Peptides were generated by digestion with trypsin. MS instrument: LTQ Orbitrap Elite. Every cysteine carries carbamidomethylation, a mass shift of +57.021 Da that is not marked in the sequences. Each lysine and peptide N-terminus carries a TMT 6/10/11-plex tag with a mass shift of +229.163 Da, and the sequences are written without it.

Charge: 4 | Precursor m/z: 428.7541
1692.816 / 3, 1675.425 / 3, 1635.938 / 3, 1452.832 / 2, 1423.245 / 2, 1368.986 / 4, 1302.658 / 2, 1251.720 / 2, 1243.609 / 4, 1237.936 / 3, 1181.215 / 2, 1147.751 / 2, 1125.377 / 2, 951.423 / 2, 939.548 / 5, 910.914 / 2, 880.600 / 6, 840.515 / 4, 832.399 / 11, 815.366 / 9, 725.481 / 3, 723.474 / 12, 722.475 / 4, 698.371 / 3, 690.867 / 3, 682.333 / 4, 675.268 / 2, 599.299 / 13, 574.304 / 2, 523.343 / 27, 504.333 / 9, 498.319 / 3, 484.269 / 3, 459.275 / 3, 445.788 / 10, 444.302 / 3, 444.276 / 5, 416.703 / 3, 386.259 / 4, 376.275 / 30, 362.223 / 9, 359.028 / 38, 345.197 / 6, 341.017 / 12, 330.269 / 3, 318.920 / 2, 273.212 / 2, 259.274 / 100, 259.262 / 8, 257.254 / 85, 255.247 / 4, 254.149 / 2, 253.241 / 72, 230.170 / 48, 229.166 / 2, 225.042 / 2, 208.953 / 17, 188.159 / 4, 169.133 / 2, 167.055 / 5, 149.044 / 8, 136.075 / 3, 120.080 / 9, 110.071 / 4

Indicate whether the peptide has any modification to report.
Negative.

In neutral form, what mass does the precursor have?
Neutral mass: 1710.987 Da; formula: (m/z − 1.00728) × 4.

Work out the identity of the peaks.
120.080 is F immonium, 230.170 is whole tag, 345.197 is b1, 376.275 is y1, 416.703 is b5^2+, 484.269 is b2-NH3, 498.319 is y4^2+, 523.343 is y2, 599.299 is b3-NH3, 815.366 is b5-NH3, 832.399 is b5, 880.600 is y3

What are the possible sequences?
DRDTDKFK (firm, 98%)